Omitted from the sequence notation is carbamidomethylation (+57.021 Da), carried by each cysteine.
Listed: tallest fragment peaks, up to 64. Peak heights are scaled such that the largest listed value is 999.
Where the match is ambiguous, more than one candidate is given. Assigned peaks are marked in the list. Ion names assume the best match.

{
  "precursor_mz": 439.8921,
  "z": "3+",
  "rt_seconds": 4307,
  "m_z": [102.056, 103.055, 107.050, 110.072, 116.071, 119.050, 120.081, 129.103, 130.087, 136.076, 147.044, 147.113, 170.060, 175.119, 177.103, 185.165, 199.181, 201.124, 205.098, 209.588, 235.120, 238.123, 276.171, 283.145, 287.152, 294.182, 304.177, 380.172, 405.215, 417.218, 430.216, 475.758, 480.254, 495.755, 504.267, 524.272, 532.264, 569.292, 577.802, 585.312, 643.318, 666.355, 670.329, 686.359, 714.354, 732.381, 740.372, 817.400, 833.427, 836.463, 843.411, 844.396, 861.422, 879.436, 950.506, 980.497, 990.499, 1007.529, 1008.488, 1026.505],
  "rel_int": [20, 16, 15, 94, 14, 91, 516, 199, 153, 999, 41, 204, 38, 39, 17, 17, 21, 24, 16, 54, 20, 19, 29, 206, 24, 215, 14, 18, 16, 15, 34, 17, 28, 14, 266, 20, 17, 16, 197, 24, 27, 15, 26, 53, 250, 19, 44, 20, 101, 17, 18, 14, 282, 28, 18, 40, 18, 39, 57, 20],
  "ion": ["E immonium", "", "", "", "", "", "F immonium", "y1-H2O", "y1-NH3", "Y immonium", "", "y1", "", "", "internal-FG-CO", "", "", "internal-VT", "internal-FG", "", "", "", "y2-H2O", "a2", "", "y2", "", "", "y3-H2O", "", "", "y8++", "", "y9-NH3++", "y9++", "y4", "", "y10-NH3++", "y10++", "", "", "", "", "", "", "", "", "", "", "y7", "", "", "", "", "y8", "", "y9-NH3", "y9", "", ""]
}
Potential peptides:
1) YFGNGRVTEFK (high, 99%)
Elemental formula: C61H88N16O17 | Theoretical neutral mass: 1316.6513 Da | Precursor error: +2.4 ppm | Intensity explained: 66% | Cleavages seen: 7 of 10 | Measured neutral mass: 1316.654 Da

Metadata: The sample was obtained from Homo sapiens. The sample: material: stimulated saliva; extract: LysC and trypsin digest; method: nano-LC C18 reversed phase, Q Exactive HF, top12 DDA HCD. Peptides were fragmented with HCD.